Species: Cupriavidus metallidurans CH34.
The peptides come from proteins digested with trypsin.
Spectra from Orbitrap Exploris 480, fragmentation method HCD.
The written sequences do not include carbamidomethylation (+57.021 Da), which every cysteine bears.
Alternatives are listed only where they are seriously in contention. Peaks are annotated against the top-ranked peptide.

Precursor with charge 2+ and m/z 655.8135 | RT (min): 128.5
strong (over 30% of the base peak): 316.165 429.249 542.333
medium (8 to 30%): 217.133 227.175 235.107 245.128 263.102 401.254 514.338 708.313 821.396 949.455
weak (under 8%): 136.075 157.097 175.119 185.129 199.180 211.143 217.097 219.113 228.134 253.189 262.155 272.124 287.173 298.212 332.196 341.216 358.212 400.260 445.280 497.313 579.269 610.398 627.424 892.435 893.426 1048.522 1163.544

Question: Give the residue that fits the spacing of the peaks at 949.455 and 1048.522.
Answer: Peak-to-peak difference 99.067; matches valine (V), residue mass 99.068.

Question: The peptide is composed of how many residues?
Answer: Its length is 11 residues.

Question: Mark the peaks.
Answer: {"175.12": "y1 +R", "579.27": "y4 +SWM", "708.31": "y5 +E", "821.40": "y6 +L", "892.44": "y7 +A", "949.46": "y8 +G", "1048.52": "y9 +V", "1163.54": "y10 +D", "263.10": "b2 +FD", "235.11": "a2"}

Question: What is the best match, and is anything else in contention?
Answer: FDVGALESWMR
Confidence in the match: near certain
Alternative assignments: none in contention

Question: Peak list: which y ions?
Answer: y1, y4, y5, y6, y7, y8, y9 and y10.

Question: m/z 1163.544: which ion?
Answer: At m/z 1163.544 the ion is y10, which denotes the last 10 residues (DVGALESWMR), charge 1+.

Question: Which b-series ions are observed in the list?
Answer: b2.

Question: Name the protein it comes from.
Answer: Aminoglycoside phosphotransferase (Rmet_0972, Q1LPR8), residues 20 to 30.